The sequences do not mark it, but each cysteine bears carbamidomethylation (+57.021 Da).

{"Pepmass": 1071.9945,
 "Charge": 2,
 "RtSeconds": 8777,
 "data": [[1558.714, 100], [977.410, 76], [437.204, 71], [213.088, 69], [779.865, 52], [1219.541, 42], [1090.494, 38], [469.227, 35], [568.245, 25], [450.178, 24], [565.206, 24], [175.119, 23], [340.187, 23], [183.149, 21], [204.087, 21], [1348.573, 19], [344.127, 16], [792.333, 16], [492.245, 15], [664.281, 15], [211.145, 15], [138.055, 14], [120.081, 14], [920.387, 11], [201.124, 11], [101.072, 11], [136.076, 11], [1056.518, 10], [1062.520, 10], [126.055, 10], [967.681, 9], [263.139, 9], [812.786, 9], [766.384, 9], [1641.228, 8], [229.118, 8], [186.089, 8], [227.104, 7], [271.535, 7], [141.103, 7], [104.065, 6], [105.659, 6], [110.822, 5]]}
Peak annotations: a1 = 101.072; y1 = 175.119; int(LP-CO) = 183.149; int(GQ) = 186.089; int(LP) = 211.145; int(PD) = 213.088; int(PLE) = 340.187; int(PDM) = 344.127; b4-NH3 = 437.204; y3 = 450.178; int(PLEE) = 469.227; y4 = 565.206; b5-NH3 = 568.245; y5 = 664.281; y13++ = 779.865; y6 = 792.333; y7 = 920.387; y8 = 977.410; y9 = 1090.494; y10 = 1219.541; y11 = 1348.573; y13 = 1558.714
Shortlist:
1) QLPDMPLEELGQQVDCDR 0.99
Elemental formula: C88H143N25O33S2; Calculated mass: 2141.9722 Da; Mass error: +1.1 ppm; Matched intensity: 78%; Bond coverage: 11 of 17; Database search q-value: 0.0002; Source protein: Mucin-5B (MUC5B, Q9HC84); Protein's organism: Homo sapiens; Specificity: one end was not made by the enzyme; Stretches of unproven order: Q1-M5, P6-L7, C16-D17

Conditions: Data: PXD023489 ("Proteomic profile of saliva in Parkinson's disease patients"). Species sampled: Homo sapiens. The sample: material: saliva. The proteins had been digested by trypsin. The instrument in this experiment was Q Exactive.